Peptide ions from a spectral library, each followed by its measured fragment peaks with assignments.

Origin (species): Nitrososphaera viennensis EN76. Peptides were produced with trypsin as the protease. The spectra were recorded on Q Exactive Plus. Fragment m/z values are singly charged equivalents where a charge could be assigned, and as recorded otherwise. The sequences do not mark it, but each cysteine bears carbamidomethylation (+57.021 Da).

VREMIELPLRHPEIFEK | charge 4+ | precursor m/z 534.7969
147.113; 17 (y1)
199.107; 7 (PE-CO internal)
215.138; 3
220.635; 3
227.102; 10 (PE internal)
240.134; 3
244.635; 5
258.145; 11 (y2-H2O)
276.156; 10 (y2)
277.118; 3 (FE internal)
301.178; 3
340.187; 3 (ELP internal)
367.245; 6 (PLR internal)
385.218; 8 (b3)
423.223; 18 (y3)
488.272; 3
495.781; 3
504.306; 10 (PLRH internal)
516.260; 38 (b4)
601.351; 6 (a5)
611.859; 2
616.307; 2
617.383; 2
629.343; 35 (b5)
665.351; 7 (y5)
673.888; 7
730.396; 31 (a6)
754.918; 2
758.386; 100 (b6)
762.402; 40 (y6)
843.478; 26 (a7)
871.474; 10 (b7)
962.564; 2
990.552; 6
1119.592; 7
1237.703; 22 (b10)
1265.700; 85 (y10)
1374.768; 21 (b11)
1378.784; 11 (y11)
1600.865; 13 (b13)
Estimated probability: 0.99

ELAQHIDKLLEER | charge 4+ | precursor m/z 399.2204
110.072; 34 (immonium H)
111.044; 21
129.055; 12
129.066; 14
129.102; 20
138.489; 2
141.066; 9
162.154; 3
168.314; 2
175.016; 8
175.119; 12 (y1)
183.076; 10
197.129; 100
199.073; 22
200.103; 14 (AQ internal)
215.139; 17 (a2)
223.030; 9
223.155; 9 (HI-CO internal)
225.123; 3 (b2-H2O)
249.098; 6
251.150; 8 (HI internal)
255.196; 3
297.765; 3
299.163; 4
304.163; 22 (y2)
337.164; 4 (AQH internal)
366.179; 4 (HID internal)
421.898; 4
433.204; 41 (y3)
450.251; 4
546.288; 55 (y4)
576.823; 19 (y9++)
659.375; 9 (y5)
902.494; 6 (y7)
978.100; 3
1614.682; 4
Estimated probability: 0.99

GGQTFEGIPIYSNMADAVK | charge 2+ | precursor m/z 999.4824
147.113; 3 (y1)
211.144; 2 (IP internal)
212.103; 2
243.109; 5 (b3)
249.123; 3 (TF internal)
271.107; 2
277.117; 2 (FE internal)
299.132; 2
311.171; 2
326.145; 5 (b4-H2O)
334.140; 4 (FEG internal)
344.155; 5 (b4)
394.208; 2
417.176; 2
473.214; 4 (b5-H2O)
503.284; 1 (y5)
541.279; 3
548.274; 1
602.258; 3 (b6-H2O)
634.321; 3 (y6)
659.278; 4 (b7-H2O)
660.268; 2 (b7-NH3)
677.292; 2 (b7)
688.330; 1
689.299; 2
748.366; 1 (y7)
762.377; 2 (a8)
772.359; 11 (b8-H2O)
790.368; 4 (b8)
835.398; 4 (y8)
892.388; 7
963.420; 4
1062.495; 7
1190.574; 4 (y11-H2O)
1208.599; 100 (y11)
1321.679; 2 (y12)
1378.701; 7 (y13)
1507.751; 5 (y14)
1508.727; 2
1654.833; 2 (y15)
Estimated probability: 0.99

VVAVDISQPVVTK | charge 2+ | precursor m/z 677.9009
129.102; 13 (y1-H2O)
143.118; 24 (VA-CO internal)
147.113; 5 (y1)
171.113; 17 (VA internal)
171.149; 100 (a2)
197.128; 5 (PV internal)
199.144; 92 (b2)
201.124; 6 (IS internal)
216.098; 3 (SQ internal)
225.160; 3
229.118; 5 (DI internal)
230.149; 4 (y2-H2O)
248.161; 15 (y2)
270.181; 73 (b3)
286.140; 17 (AVD internal)
296.198; 6 (PVV internal)
328.187; 2 (VDI internal)
341.254; 8 (a4)
347.229; 13 (y3)
369.250; 4 (b4)
371.229; 4
385.209; 5 (VAVD internal)
399.226; 6 (AVDI internal)
412.218; 2 (SQPV internal)
427.259; 2 (y8-H2O++)
484.277; 6 (b5)
498.292; 2
511.291; 2
525.340; 2 (y5-H2O)
543.350; 48 (y5)
596.304; 2
653.401; 2 (y6-H2O)
654.382; 5 (y6-NH3)
671.405; 2 (y6)
739.399; 2
758.441; 39 (y7)
871.526; 19 (y8)
986.552; 59 (y9)
1085.618; 24 (y10)
1156.657; 47 (y11)
Estimated probability: 0.99